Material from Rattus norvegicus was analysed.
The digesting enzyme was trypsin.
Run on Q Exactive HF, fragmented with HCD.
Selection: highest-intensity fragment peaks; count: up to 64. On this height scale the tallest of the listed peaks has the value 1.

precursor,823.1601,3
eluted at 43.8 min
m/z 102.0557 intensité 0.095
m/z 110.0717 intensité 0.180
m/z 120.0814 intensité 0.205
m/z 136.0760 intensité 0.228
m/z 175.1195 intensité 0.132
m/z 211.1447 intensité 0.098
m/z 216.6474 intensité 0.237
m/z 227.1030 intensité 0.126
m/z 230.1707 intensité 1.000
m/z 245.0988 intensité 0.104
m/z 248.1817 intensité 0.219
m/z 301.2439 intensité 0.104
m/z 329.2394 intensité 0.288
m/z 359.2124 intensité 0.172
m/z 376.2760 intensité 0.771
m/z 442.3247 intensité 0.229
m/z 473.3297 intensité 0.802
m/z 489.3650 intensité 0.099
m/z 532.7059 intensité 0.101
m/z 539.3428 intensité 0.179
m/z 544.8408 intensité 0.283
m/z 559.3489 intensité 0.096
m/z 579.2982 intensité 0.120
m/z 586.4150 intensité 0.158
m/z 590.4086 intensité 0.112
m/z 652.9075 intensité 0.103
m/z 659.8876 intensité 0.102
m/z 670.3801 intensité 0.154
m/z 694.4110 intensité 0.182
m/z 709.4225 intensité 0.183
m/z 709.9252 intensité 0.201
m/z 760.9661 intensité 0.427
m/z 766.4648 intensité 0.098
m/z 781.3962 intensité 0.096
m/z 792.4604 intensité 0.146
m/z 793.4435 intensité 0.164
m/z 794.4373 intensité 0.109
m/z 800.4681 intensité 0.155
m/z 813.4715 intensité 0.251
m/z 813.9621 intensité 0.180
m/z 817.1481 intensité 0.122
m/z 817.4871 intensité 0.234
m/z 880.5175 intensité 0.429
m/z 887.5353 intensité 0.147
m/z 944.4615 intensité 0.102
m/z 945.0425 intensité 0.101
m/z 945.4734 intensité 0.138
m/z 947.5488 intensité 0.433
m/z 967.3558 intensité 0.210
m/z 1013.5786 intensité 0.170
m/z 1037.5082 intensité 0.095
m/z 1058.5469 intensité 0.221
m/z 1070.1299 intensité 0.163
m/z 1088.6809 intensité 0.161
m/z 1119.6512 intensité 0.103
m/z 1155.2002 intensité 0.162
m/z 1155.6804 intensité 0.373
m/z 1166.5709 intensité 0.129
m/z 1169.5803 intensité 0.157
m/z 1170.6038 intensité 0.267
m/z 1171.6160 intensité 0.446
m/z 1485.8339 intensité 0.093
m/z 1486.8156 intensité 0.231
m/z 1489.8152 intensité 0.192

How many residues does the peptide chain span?
15 residues long.

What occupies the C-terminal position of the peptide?
K, that is, lysine.

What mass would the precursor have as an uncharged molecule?
Mass (neutral) 2466.458 Da, computed as (m/z − 1.00728) × 3.

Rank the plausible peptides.
(+229.16)-VLHDEILNK(+229.16)PMETLK(+229.16), 0.99

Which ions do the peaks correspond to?
376.28 y1; 489.37 y2; 590.41 y3; 947.55 y6; 652.91 y7++; 709.93 y8++; 766.46 y9++; 887.54 y11++; 945.04 y12++; 1013.58 y13++; 1070.13 y14++; 329.24 b1; 442.32 b2; 694.41 b4; 760.97 b9++; 301.24 a1; 817.15 parent-H2O+++; 817.49 parent-NH3+++; 102.06 E immonium; 110.07 H immonium; 230.17 whole tag

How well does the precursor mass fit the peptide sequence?
Theoretical m/z 823.1569; mass error +3.9 ppm.